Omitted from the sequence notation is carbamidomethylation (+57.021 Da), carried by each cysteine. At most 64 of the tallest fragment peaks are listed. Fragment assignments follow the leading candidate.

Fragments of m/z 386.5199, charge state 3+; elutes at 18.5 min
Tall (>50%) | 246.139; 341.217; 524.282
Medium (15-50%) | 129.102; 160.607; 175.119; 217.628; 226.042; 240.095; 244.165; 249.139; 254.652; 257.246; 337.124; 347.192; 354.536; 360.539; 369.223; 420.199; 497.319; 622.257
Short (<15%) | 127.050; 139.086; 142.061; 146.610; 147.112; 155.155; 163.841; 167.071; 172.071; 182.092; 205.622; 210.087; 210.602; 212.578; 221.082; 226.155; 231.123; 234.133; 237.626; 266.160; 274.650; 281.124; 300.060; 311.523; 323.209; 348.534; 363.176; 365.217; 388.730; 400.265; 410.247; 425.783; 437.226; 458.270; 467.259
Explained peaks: 147.112 y1 +K, 244.165 y2 +P, 341.217 y3 +P, 622.257 y6 +GGS(+79.97), 266.160 b2 +KH, 437.226 b4 +NG, 129.102 y1-H2O, 226.155 y2-H2O, 323.209 y3-H2O, 205.622 y4-H3PO4++, 467.259 y5-H3PO4, 234.133 y5-H3PO4++, 524.282 y6-H3PO4, 363.176 b3-NH3, 182.092 b3-NH3++, 420.199 b4-NH3, 210.602 b4-NH3++
Rank 1: KHNGVGGS(+79.97)PPK, 99%
Mods: phosphorylation on S8 | Chemical formula: C46H77N16O17P | Taxon: Homo sapiens | Residues whose order the peaks leave open: K1-H2, N3-G4, G6-S8

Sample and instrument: This sample is of Homo sapiens origin. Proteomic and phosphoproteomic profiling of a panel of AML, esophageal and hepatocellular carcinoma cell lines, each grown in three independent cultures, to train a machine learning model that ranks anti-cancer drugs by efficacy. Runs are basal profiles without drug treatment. The sample: material: cancer cell line. The enzyme used for digestion was trypsin. Acquisition was done on Q Exactive Plus.